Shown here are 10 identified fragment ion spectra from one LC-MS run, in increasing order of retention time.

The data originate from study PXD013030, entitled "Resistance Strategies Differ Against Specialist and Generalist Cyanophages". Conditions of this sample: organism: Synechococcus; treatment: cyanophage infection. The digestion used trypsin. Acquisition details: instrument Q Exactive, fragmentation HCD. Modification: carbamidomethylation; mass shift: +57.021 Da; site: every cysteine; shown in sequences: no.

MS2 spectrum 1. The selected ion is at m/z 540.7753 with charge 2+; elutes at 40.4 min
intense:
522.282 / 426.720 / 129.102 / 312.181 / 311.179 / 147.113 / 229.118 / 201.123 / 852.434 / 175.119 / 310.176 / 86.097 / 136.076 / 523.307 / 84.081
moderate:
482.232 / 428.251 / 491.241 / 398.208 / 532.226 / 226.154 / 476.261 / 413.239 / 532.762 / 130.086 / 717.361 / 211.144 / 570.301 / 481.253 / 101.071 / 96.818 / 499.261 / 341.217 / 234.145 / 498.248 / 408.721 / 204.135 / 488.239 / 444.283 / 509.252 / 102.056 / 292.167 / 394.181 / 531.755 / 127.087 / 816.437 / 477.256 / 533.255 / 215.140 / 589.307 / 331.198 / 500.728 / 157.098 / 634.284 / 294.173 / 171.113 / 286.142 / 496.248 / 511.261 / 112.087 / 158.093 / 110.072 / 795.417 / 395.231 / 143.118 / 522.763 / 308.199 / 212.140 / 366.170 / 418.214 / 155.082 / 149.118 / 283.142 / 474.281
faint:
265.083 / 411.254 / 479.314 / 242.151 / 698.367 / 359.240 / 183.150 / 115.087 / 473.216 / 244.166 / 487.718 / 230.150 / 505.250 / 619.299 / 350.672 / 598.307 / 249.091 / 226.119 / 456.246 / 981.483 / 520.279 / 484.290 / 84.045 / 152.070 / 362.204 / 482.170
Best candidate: VEGPQAHQSK
Assignment confidence: near certain, 99%
Modifications: none; Chemical formula: C45H73N15O16; Theoretical neutral mass: 1079.5360 Da
Fragment matches: 147.11: y1, 234.15: y2, 362.20: y3, 499.26: y4, 570.30: y5, 698.37: y6, 795.42: y7, 398.21: y7²⁺, 852.43: y8, 426.72: y8²⁺, 981.48: y9, 491.24: y9²⁺, 229.12: b2, 286.14: b3, 129.10: y1-H2O, 130.09: y1-NH3, 481.25: y4-H2O, 482.23: y4-NH3, 418.21: y8-NH3²⁺, 201.12: a2, 283.14: GPQ internal, 84.05: imm E-H2O, 84.08: imm K-NH3, 101.07: imm Q, 102.06: imm E, 110.07: imm H

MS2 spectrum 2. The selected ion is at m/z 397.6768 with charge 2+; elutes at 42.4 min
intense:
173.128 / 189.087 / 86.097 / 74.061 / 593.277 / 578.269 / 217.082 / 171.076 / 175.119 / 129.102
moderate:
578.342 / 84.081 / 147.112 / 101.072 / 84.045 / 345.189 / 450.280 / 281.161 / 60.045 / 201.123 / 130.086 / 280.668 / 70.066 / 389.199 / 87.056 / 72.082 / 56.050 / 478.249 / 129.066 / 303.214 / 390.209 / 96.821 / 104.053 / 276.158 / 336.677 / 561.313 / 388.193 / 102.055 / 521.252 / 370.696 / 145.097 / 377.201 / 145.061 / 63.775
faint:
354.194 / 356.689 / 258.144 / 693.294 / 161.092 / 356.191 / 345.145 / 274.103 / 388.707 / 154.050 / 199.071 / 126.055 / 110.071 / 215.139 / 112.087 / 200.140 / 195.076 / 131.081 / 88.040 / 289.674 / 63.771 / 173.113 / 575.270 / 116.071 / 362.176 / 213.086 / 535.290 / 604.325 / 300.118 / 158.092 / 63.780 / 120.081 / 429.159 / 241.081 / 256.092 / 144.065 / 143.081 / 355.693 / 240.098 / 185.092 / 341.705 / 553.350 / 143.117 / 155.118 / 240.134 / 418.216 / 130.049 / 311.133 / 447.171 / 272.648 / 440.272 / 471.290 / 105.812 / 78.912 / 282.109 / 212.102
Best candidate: TDGMNTR
Assignment confidence: near certain, 99%
Modifications: none; Chemical formula: C29H51N11O13S; Theoretical neutral mass: 793.3389 Da
Fragment matches: 175.12: y1, 390.21: y3, 521.25: y4, 578.27: y5, 693.29: y6, 217.08: b2, 274.10: b3, 158.09: y1-NH3, 199.07: b2-H2O, 256.09: b3-H2O, 74.06: a1, 189.09: a2, 87.06: imm N, 88.04: imm D, 104.05: imm M, 112.09: imm R-NH3

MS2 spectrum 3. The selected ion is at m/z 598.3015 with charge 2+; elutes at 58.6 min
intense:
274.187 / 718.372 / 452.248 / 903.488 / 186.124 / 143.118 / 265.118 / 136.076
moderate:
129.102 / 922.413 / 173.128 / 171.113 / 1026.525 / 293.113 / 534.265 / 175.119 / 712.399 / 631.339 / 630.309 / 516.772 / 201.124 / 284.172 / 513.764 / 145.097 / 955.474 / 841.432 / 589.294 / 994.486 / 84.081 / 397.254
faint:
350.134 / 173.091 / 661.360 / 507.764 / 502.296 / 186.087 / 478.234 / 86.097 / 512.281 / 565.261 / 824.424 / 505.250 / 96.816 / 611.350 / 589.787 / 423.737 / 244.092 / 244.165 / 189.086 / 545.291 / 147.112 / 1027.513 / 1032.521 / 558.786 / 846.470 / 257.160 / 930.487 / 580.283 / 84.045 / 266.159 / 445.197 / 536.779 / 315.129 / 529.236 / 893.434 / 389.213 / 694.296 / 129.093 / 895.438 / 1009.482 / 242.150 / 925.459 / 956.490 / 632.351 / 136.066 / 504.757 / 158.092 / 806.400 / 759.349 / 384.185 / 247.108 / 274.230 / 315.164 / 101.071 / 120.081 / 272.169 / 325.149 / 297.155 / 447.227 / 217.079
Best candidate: YEGKSELDVR
Assignment confidence: near certain, 99%
Modifications: none; Chemical formula: C51H82N14O19; Theoretical neutral mass: 1194.5881 Da
Fragment matches: 175.12: y1, 274.19: y2, 389.21: y3, 502.30: y4, 631.34: y5, 718.37: y6, 846.47: y7, 423.74: y7²⁺, 903.49: y8, 452.25: y8²⁺, 1032.52: y9, 516.77: y9²⁺, 293.11: b2, 350.13: b3, 478.23: b4, 565.26: b5, 922.41: b8, 158.09: y1-NH3, 257.16: y2-NH3, 507.76: y9-H2O²⁺, 265.12: a2, 589.29: prec-H2O²⁺, 589.79: prec-NH3²⁺, 186.12: GK internal, 297.16: EGK-H2O internal, 315.16: EGK internal, 84.05: imm E-H2O, 84.08: imm K-NH3, 86.10: imm L/I, 136.08: imm Y

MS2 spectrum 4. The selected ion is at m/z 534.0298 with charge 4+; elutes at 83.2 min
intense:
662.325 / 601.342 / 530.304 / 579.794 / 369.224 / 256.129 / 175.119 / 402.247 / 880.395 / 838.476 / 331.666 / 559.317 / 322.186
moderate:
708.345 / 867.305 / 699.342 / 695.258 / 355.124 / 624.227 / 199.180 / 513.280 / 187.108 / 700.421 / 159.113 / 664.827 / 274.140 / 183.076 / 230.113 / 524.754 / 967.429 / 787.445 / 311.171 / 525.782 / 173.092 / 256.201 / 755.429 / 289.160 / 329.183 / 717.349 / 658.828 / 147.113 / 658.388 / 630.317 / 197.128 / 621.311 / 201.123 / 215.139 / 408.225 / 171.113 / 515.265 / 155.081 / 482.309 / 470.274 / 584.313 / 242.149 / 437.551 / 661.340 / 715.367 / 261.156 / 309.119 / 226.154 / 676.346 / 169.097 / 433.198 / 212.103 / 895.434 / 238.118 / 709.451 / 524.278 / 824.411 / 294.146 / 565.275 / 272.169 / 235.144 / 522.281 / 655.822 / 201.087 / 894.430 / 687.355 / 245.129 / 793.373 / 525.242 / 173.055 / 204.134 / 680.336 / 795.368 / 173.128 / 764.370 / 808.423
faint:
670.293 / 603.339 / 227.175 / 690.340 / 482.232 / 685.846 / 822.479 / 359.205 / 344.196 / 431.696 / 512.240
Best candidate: KPGKPM(ox)LSSTDTSSVAQLNR
Assignment confidence: near certain, 98%
Modifications: oxidation on M6; Chemical formula: C88H153N27O32S; Theoretical neutral mass: 2132.0896 Da
Fragment matches: 175.12: y1, 289.16: y2, 402.25: y3, 530.30: y4, 601.34: y5, 787.45: y7, 226.15: b2, 522.28: b10²⁺, 579.79: b11²⁺, 630.32: b12²⁺, 717.35: b14²⁺, 513.28: y4-NH3, 584.31: y5-NH3, 621.31: b12-H2O²⁺, 664.83: b13-H2O²⁺, 708.35: b14-H2O²⁺, 256.13: SSV-H2O internal, 274.14: SSV internal

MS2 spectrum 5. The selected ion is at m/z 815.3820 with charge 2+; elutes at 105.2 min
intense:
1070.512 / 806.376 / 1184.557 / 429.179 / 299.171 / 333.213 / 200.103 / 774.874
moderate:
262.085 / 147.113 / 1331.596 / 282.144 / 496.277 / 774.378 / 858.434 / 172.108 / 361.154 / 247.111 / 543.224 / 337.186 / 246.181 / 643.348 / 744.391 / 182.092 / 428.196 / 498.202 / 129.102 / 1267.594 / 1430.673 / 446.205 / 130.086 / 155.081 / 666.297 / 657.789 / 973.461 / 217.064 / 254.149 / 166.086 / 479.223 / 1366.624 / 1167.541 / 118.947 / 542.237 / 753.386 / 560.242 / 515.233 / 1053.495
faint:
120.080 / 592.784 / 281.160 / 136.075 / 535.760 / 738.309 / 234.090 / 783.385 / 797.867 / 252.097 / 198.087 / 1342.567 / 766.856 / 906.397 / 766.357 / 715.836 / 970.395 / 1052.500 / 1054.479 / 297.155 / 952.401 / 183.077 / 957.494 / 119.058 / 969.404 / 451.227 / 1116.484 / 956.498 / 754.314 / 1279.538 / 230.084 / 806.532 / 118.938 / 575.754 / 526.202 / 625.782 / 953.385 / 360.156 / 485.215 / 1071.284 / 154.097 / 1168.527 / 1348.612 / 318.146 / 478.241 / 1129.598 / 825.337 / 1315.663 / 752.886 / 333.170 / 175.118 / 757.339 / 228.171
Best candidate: QAVM(ox)NPDNTFYSVK
Assignment confidence: near certain, 99%
Modifications: oxidation on M4; Chemical formula: C71H108N18O24S; Theoretical neutral mass: 1628.7505 Da
Fragment matches: 147.11: y1, 246.18: y2, 333.21: y3, 496.28: y4, 643.35: y5, 744.39: y6, 858.43: y7, 973.46: y8, 1070.51: y9, 535.76: y9²⁺, 1184.56: y10, 592.78: y10²⁺, 1331.60: y11, 666.30: y11²⁺, 1430.67: y12, 715.84: y12²⁺, 200.10: b2, 299.17: b3, 446.21: b4, 129.10: y1-H2O, 130.09: y1-NH3, 228.17: y2-H2O, 1052.50: y9-H2O, 1053.50: y9-NH3, 1167.54: y10-NH3, 1267.59: y11-CH4SO, 657.79: y11-NH3²⁺, 182.09: b2-H2O, 183.08: b2-NH3, 281.16: b3-H2O, 282.14: b3-NH3, 428.20: b4-H2O, 429.18: b4-NH3, 542.24: b5-H2O, 543.22: b5-NH3, 754.31: b7-H2O, 969.40: b9-H2O, 970.40: b9-NH3, 1116.48: b10-H2O, 1279.54: b11-H2O, 172.11: a2, 783.39: prec-CH4SO²⁺, 806.38: prec-H2O²⁺, 234.09: M(ox)N-CO internal, 247.11: VM(ox) internal, 262.09: M(ox)N internal, 318.15: AVM(ox) internal, 361.15: VM(ox)N internal, 738.31: PDNTFY internal, 120.08: imm F, 136.08: imm Y

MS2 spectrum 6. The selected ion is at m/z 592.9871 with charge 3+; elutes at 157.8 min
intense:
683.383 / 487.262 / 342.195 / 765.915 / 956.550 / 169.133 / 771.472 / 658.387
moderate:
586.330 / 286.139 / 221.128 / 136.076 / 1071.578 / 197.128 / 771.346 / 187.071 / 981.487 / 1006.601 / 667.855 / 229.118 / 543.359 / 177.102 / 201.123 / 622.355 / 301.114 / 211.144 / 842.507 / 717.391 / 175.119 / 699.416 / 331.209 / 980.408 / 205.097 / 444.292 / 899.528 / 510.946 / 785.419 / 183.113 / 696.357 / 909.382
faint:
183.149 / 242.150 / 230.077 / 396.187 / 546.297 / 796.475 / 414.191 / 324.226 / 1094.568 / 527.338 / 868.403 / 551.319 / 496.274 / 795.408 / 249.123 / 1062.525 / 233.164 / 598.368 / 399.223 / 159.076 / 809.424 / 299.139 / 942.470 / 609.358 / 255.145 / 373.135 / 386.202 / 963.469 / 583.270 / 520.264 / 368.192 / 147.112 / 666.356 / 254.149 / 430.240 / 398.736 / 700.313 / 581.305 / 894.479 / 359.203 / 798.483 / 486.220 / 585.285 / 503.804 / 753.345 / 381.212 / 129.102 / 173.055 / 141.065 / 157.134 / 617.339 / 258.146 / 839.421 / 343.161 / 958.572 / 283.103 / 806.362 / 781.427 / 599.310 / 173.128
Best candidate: GEVLGDEAPLIPVGASPR
Assignment confidence: near certain, 99%
Modifications: none; Chemical formula: C78H129N21O26; Theoretical neutral mass: 1775.9418 Da
Fragment matches: 175.12: y1, 359.20: y3, 430.24: y4, 487.26: y5, 586.33: y6, 683.38: y7, 342.20: y7²⁺, 398.74: y8²⁺, 1006.60: y10, 503.80: y10²⁺, 187.07: b2, 286.14: b3, 399.22: b4, 700.31: b7, 771.35: b8, 868.40: b9, 981.49: b10, 1094.57: b11, 255.15: y2-NH3, 666.36: y7-NH3, 381.21: b4-H2O, 753.35: b8-H2O, 963.47: b10-H2O, 159.08: a2, 258.15: a3, 169.13: PV-CO internal, 173.06: GD internal, 183.15: PL-CO internal, 197.13: PV internal, 201.12: EV-CO internal, 211.14: PL internal, 229.12: EV internal, 254.15: PVG internal, 324.23: PLI internal, 373.14: GDEA internal
Further peaks fit a co-eluting peptide: IQQQTINYYAGLYAK/3 at m/z 591.98, with 147.11: y1, 242.15: b2, 551.32: y5, 599.31: b5, 622.36: y6, 785.42: y7, 1062.53: y9

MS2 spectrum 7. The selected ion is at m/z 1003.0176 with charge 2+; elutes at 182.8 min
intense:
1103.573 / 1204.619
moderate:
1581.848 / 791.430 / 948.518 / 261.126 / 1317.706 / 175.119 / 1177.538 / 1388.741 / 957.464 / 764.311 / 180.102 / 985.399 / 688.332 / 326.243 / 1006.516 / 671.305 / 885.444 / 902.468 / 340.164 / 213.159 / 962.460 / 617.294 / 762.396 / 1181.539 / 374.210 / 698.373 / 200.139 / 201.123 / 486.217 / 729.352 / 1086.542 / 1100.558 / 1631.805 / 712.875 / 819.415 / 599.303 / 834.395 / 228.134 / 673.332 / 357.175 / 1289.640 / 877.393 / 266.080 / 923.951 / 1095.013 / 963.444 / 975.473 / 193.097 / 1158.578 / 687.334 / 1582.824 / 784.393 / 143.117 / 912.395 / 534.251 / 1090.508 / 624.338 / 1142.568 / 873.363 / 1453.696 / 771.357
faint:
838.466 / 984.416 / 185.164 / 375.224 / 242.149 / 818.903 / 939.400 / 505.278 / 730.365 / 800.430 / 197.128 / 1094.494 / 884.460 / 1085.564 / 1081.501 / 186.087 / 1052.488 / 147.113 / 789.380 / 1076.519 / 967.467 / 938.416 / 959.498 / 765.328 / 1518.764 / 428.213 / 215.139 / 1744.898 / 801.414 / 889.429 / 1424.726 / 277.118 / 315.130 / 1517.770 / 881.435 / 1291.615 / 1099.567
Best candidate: LM(ox)LNEALTPPFSSNVIDK
Assignment confidence: near certain, 99%
Modifications: oxidation on M2; Chemical formula: C89H145N21O29S; Theoretical neutral mass: 2004.0238 Da
Fragment matches: 147.11: y1, 375.22: y3, 762.40: y7, 1006.52: y9, 1103.57: y10, 1204.62: y11, 1317.71: y12, 1388.74: y13, 1517.77: y14, 1631.81: y15, 1744.90: y16, 261.13: b2, 374.21: b3, 617.29: b5, 688.33: b6, 801.41: b7, 902.47: b8, 1085.56: y10-H2O, 1086.54: y10-NH3, 197.13: b2-CH4SO, 624.34: b6-CH4SO, 671.31: b6-NH3, 784.39: b7-NH3, 838.47: b8-CH4SO, 884.46: b8-H2O, 885.44: b8-NH3, 315.13: NEA internal, 357.18: LNE internal, 428.21: LNEA internal, 1518.76: y14+i

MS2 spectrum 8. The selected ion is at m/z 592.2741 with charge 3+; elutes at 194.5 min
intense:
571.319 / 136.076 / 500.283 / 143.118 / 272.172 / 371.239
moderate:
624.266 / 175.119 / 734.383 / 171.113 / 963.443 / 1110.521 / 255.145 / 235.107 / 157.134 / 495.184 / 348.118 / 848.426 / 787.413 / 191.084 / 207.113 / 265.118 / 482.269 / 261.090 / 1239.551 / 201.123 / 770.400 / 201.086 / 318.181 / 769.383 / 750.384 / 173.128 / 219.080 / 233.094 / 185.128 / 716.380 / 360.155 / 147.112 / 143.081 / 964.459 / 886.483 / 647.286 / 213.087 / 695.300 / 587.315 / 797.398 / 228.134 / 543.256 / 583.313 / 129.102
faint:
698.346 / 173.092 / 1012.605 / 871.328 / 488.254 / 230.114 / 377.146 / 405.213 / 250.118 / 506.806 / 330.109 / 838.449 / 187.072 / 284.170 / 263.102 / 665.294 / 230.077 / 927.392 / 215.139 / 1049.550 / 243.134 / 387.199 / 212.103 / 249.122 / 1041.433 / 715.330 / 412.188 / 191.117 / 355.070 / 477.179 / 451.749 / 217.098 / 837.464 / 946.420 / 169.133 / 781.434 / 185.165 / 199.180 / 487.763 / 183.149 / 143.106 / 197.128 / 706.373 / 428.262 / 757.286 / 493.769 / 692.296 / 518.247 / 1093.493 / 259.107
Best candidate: GIFSMEFDNYAEVPR
Assignment confidence: near certain, 99%
Modifications: none; Chemical formula: C80H115N19O25S; Theoretical neutral mass: 1773.8032 Da
Fragment matches: 175.12: y1, 272.17: y2, 371.24: y3, 500.28: y4, 571.32: y5, 734.38: y6, 848.43: y7, 963.44: y8, 1110.52: y9, 171.11: b2, 318.18: b3, 405.21: b4, 665.29: b6, 927.39: b8, 1041.43: b9, 255.15: y2-NH3, 482.27: y4-H2O, 946.42: y8-NH3, 1093.49: y9-NH3, 387.20: b4-H2O, 518.25: b5-H2O, 647.29: b6-H2O, 143.12: a2, 169.13: VP-CO internal, 173.09: AE-CO internal, 191.08: SM-CO internal, 197.13: VP internal, 201.09: AE internal, 207.11: FS-CO internal, 217.10: FS-H2O internal, 219.08: SM internal, 230.08: DN internal, 233.09: ME-CO internal, 235.11: FS internal, 261.09: ME internal, 263.10: FD internal, 377.15: FDN internal, 136.08: imm Y

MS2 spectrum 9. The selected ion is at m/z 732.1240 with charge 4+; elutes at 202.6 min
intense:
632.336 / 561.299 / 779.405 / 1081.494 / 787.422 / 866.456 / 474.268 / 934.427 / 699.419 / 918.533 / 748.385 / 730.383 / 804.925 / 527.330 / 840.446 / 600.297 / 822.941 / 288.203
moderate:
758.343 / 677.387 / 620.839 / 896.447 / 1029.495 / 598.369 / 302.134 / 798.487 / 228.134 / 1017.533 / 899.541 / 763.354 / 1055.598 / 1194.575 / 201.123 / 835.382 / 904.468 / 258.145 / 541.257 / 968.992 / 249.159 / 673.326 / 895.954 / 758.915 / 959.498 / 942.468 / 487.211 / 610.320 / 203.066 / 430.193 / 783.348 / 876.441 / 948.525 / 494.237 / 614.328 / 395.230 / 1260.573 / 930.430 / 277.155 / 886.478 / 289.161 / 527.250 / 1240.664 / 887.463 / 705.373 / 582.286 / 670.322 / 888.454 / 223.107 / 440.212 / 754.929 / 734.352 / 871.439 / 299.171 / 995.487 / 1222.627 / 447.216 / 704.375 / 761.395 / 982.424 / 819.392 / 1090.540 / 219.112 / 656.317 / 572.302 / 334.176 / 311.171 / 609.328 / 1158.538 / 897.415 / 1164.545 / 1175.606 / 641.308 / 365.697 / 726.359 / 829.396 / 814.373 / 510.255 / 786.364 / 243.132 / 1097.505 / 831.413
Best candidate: VAADHPEVDFLSAGYLGQHPLVVDTFK
Assignment confidence: near certain, 99%
Modifications: none; Chemical formula: C135H201N33O40; Theoretical neutral mass: 2924.4709 Da
Fragment matches: 395.23: y3, 510.26: y4, 609.33: y5, 918.53: y8, 1055.60: y9, 1240.66: y11, 620.84: y11²⁺, 677.39: y12²⁺, 758.92: y13²⁺, 787.42: y14²⁺, 822.94: y15²⁺, 866.46: y16²⁺, 494.24: b5, 819.39: b8, 934.43: b9, 1081.49: b10, 541.26: b10²⁺, 1194.58: b11, 641.31: b12²⁺, 277.16: y2-NH3, 995.49: b19-H2O²⁺, 299.17: LGQ internal, 334.18: GYL internal

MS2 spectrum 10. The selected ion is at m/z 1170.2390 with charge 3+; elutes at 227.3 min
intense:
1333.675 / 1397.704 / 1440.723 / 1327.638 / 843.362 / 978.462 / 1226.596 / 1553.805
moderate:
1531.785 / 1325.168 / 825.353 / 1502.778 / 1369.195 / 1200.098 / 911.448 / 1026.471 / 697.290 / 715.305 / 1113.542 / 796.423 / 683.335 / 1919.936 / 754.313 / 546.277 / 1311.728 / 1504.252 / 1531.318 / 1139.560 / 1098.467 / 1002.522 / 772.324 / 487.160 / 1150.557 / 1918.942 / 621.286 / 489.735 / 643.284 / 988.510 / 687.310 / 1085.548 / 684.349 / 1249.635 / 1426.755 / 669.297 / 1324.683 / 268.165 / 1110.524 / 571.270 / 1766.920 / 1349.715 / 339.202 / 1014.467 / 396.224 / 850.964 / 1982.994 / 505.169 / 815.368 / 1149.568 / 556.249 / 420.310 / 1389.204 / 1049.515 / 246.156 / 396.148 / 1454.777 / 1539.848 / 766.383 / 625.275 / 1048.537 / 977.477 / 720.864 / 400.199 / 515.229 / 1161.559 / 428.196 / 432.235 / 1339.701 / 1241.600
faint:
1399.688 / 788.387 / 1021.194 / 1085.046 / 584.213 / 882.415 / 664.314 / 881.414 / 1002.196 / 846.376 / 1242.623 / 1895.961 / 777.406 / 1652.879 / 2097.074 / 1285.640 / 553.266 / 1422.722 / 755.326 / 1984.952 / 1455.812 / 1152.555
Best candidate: EASCGPIGAPAVTSDLSENVILTSLDDLHNWAR
Assignment confidence: near certain, 99%
Modifications: only the fixed ones; Chemical formula: C150H238N42O53S; Theoretical neutral mass: 3507.6940 Da
Fragment matches: 246.16: y2, 432.24: y3, 546.28: y4, 683.34: y5, 796.42: y6, 911.45: y7, 1026.47: y8, 1139.56: y9, 1226.60: y10, 1327.64: y11, 664.31: y11²⁺, 1440.72: y12, 720.86: y12²⁺, 1553.81: y13, 777.41: y13²⁺, 1652.88: y14, 1766.92: y15, 1895.96: y16, 1982.99: y17, 1048.54: y18²⁺, 1149.57: y20²⁺, 1200.10: y21²⁺, 1249.64: y22²⁺, 1333.68: y24²⁺, 1369.20: y25²⁺, 1397.70: y26²⁺, 1502.78: y28²⁺, 505.17: b5, 715.31: b7, 772.32: b8, 843.36: b9, 1110.52: b12, 1422.72: y12-H2O, 1324.68: y24-H2O²⁺, 1325.17: y24-NH3²⁺, 1389.20: y26-NH3²⁺, 487.16: b5-H2O, 584.21: b6-H2O, 697.29: b7-H2O, 754.31: b8-H2O, 825.35: b9-H2O, 687.31: a7, 815.37: a9, 268.17: GPI internal, 339.20: PIGA internal, 428.20: CGPI internal, 571.27: PAVTSD internal